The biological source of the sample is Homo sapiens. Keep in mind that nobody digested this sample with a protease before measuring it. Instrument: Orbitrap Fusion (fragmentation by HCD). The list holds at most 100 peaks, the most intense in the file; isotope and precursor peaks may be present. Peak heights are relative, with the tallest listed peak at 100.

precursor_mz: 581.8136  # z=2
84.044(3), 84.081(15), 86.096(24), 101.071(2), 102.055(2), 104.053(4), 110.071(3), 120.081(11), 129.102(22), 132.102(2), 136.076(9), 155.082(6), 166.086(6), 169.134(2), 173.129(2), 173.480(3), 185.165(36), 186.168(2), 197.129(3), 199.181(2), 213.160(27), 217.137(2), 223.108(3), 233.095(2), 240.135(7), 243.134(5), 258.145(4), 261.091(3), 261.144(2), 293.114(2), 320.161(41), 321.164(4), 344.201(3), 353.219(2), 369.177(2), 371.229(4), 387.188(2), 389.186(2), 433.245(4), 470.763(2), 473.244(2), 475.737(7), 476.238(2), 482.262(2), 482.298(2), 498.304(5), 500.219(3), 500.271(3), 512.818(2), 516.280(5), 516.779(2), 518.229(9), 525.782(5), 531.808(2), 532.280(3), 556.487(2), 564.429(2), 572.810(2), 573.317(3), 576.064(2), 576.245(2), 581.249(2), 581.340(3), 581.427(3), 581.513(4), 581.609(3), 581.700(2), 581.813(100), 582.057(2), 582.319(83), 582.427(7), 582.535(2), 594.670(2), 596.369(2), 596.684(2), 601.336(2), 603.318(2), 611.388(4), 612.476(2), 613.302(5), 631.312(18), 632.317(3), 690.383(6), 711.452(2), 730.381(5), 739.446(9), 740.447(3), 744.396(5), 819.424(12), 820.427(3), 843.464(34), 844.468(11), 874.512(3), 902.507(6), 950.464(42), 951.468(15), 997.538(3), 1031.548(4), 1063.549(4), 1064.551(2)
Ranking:
- VLMEKELPGF	confident
Modified residues: none | Chemical formula: C54H87N11O15S | Theoretical neutral mass: 1161.6104 Da | Precursor error: +1.9 ppm | Matched intensity: 75% | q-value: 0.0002 | Measured neutral mass: 1161.613 Da | Order not shown by the fragments: none
Explained peaks:
  166.09 y1 +F
  223.11 y2 +G
  320.16 y3 +P
  433.25 y4 +L
  690.38 y6 +KE
  819.42 y7 +E
  950.46 y8 +M
  475.74 y8++
  1063.55 y9 +L
  532.28 y9++
  213.16 b2 +VL
  344.20 b3 +M
  473.24 b4 +E
  601.34 b5 +K
  730.38 b6 +E
  843.46 b7 +L
  470.76 b8++ +P
  997.54 b9 +G
  185.17 a2
  572.81 p-H2O++
  581.81 p++
  155.08 int. PG
  233.10 int. ME-CO
  240.14 int. EK-H2O
  243.13 int. EL
  258.15 int. EK
  261.09 int. ME
  353.22 int. KEL-H2O
  369.18 int. EKE-H2O
  371.23 int. KEL
  387.19 int. EKE
  389.19 int. MEK
  500.27 int. EKEL
  518.23 int. MEKE
  84.04 Imm-E-H2O
  84.08 Imm-K-NH3
  86.10 Imm-L/I
  102.06 Imm-E
  104.05 Imm-M
  120.08 Imm-F
  186.17 a2 13C
  321.16 y3 13C
  476.24 y8++ 13C
  573.32 p-H2O++ 13C
  582.32 p++ 13C
  820.43 y7 13C
  844.47 b7 13C
  951.47 y8 13C
  1064.55 y9 13C
Another precursor seems to contribute: RLVEIQYEL, charge 2, m/z 581.83; its peaks: y1 132.10, y2 261.14, b4 498.30, b5 611.39, b6 739.45, b7 902.51, b8 1031.55